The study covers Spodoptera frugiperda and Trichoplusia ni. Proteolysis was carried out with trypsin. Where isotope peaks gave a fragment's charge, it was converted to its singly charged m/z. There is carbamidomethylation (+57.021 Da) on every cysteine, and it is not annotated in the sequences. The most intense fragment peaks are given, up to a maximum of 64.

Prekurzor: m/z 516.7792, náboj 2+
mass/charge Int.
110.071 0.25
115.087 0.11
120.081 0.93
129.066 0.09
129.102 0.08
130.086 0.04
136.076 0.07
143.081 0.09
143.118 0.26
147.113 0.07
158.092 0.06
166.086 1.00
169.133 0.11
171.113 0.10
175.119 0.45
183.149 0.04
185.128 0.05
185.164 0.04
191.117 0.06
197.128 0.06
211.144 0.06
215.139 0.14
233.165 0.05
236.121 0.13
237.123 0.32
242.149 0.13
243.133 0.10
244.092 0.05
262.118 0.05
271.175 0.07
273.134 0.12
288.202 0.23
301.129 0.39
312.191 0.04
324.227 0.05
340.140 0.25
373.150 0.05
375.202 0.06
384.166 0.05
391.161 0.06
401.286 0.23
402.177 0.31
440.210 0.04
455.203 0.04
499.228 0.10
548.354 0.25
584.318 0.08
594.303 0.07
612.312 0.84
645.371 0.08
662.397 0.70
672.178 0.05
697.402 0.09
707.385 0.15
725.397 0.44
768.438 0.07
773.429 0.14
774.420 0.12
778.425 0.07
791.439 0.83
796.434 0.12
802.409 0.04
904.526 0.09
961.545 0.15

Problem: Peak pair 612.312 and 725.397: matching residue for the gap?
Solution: The gap equals 113.085 and corresponds to leucine or isoleucine (L/I), which has a residue mass of 113.084.

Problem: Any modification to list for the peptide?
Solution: None to report.

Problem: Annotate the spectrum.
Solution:
m/z 110.071: H immonium
m/z 115.087: internal AA-CO
m/z 120.081: F immonium
m/z 136.076: Y immonium
m/z 143.081: internal AA
m/z 166.086: y1+
m/z 183.149: internal PL-CO
m/z 185.128: internal LA
m/z 211.144: internal PL
m/z 237.123: y2+
m/z 273.134: a2+
m/z 301.129: b2+
m/z 312.191: internal TPL
m/z 324.227: internal PLL
m/z 384.166: b3-H2O+
m/z 402.177: b3+
m/z 499.228: b4+
m/z 584.318: a5+
m/z 594.303: b5-H2O+
m/z 612.312: b5+
m/z 697.402: a6+
m/z 707.385: b6-H2O+
m/z 725.397: b6+
m/z 768.438: a7+
m/z 778.425: b7-H2O+
m/z 796.434: b7+

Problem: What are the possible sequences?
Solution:
  HYTPLLAAF 99%

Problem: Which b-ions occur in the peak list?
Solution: b2, b3, b4, b5, b6 and b7.

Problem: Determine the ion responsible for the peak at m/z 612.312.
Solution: The peak at m/z 612.312 is assigned to b5+, which represents the first 5 residues (HYTPL), charge 1+.

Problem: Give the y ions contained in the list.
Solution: y1 and y2.